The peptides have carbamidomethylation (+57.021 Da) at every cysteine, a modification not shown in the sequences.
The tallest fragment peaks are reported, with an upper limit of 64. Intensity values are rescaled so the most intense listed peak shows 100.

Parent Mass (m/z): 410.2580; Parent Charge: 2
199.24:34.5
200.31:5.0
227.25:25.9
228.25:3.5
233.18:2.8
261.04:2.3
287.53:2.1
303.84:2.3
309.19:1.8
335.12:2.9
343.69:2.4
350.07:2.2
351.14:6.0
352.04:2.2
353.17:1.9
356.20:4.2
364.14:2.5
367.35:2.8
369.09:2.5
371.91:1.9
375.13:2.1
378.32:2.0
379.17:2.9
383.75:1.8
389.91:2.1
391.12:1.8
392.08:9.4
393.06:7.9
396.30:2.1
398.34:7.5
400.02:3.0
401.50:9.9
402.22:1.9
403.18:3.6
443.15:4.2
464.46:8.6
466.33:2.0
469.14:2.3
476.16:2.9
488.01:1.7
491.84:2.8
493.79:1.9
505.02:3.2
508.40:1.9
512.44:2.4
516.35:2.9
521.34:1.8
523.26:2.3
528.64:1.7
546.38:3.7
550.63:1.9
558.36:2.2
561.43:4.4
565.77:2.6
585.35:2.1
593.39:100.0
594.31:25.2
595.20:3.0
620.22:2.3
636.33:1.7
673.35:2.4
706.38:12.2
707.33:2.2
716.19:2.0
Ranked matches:
1. LIELGFK: weak
2. ILELGFK: weak
The I/L forms fit the peaks equally well.
Assigned peaks for the leading candidate:
y5	593.39
a2	199.24
b2	227.25
y5+i	594.31
y6	706.38
p-H2O^2	401.50
y4	464.46
y3	351.14
b3	356.20
b6	673.35
y6+i	707.33

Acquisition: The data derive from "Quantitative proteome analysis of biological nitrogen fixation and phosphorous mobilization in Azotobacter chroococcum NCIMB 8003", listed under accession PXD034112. Experimental condition: organism: Azotobacter chroococcum; strain: NCIMB 8003; material: cells. Digestion: trypsin. Instrument: Orbitrap Fusion (fragmentation by CID). Fragments were measured at unit resolution, so match them within 0.5 m/z.